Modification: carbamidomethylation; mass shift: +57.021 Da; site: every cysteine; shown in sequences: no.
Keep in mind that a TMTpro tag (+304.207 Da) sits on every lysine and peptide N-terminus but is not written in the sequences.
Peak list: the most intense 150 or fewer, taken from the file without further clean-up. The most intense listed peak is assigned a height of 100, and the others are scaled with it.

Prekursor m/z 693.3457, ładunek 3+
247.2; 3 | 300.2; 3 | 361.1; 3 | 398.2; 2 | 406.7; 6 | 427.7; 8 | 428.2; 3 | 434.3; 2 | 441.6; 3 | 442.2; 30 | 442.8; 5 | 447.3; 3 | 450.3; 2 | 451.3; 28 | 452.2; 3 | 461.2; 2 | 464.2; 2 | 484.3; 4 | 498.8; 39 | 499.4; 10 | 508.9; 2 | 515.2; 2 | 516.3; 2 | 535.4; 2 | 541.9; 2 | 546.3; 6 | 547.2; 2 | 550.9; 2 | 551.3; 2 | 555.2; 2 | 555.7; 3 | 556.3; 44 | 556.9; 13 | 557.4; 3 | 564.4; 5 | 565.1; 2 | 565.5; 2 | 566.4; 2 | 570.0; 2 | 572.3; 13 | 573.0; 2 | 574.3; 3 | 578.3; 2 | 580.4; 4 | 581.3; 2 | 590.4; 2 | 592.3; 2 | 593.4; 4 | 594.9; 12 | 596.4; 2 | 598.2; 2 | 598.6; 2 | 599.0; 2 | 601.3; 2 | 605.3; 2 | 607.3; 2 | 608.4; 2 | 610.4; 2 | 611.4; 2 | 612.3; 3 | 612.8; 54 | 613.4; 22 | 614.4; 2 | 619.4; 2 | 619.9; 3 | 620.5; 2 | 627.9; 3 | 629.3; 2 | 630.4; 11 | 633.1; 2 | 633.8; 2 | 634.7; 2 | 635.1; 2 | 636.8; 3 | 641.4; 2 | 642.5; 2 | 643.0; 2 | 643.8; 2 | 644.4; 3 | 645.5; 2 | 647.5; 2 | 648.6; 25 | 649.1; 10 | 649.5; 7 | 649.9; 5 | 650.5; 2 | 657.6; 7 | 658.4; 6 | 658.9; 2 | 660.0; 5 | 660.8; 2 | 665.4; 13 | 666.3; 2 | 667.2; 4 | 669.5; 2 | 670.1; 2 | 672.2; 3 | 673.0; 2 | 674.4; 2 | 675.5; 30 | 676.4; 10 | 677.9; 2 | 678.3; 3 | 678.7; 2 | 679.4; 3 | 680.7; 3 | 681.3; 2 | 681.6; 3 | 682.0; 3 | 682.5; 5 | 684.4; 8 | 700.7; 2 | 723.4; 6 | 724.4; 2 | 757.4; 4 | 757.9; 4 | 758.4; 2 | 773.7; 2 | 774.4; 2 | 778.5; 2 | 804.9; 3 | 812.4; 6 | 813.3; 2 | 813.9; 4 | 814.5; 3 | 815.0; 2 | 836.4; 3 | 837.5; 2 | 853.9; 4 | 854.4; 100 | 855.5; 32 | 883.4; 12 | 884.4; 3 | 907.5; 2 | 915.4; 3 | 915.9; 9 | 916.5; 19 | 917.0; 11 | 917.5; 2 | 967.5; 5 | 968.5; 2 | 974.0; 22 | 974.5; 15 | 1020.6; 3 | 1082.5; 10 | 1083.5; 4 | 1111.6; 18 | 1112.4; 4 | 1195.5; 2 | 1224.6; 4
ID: EACFALDLPPHEFDL
Assignment confidence: 99%
Monoisotopic mass: 2077.0151 Da; Explained intensity: 45%; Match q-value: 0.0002; Observed mass: 2077.015 Da; Stretches of unproven order: E1-C3, P10-F13
Peak labels: 247.2 y2, 442.2 b5++, 484.3 y8++, 498.8 b6++, 556.3 b7++, 612.8 b8++, 665.4 b3, 666.3 b3 isotope, 757.4 y6, 812.4 b4, 813.3 b4 isotope, 854.4 y7, 855.5 y7 isotope, 883.4 b5, 884.4 b5 isotope, 916.5 b13++, 967.5 y8, 974.0 b14++, 1082.5 y9, 1083.5 y9 isotope, 1111.6 b7, 1112.4 b7 isotope, 1224.6 b8

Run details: The sample was prepared from Streptomyces formicae. Sample details: material: whole-cell biomass; medium: SFM agar; time: 5 days growth. Proteins were cut into peptides with trypsin. Instrument: Orbitrap Eclipse; fragmentation: CID. Fragments were measured at unit resolution, so match them within 0.5 m/z.